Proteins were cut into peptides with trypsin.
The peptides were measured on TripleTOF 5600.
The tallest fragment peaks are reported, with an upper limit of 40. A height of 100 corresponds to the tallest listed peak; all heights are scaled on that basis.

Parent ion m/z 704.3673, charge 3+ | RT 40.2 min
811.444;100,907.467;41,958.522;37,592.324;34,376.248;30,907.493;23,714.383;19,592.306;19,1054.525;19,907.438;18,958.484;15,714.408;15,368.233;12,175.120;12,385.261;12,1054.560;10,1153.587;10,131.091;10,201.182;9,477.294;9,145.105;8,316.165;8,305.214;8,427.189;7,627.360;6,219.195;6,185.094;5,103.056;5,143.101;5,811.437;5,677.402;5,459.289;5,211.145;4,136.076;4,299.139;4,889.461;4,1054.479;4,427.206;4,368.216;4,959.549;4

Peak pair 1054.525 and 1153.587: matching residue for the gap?
Observed difference: 99.062. Matching residue: valine (V). Residue mass: 99.068.

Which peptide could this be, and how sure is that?
(itraq8)-ATN(deam)ISDFVFPSNQPLR (99%)

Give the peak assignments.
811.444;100 y7,907.467;41 b6,958.522;37 y8,592.324;34 b3,376.248;30 b1,907.493;23 unassigned,714.383;19 y6,592.306;19 unassigned,1054.525;19 b7,907.438;18 unassigned,958.484;15 unassigned,714.408;15 unassigned,368.233;12 y3-NH3,175.120;12 y1,385.261;12 y3,1054.560;10 unassigned,1153.587;10 b8,131.091;10 unassigned,201.182;9 unassigned,477.294;9 b2,145.105;8 unassigned,316.165;8 unassigned,305.214;8 whole tag,427.189;7 unassigned,627.360;6 y5,219.195;6 unassigned,185.094;5 internal PS,103.056;5 unassigned,143.101;5 unassigned,811.437;5 unassigned,677.402;5 unassigned,459.289;5 b2-H2O,211.145;4 internal PL,136.076;4 unassigned,299.139;4 unassigned,889.461;4 b6-H2O,1054.479;4 unassigned,427.206;4 unassigned,368.216;4 unassigned,959.549;4 unassigned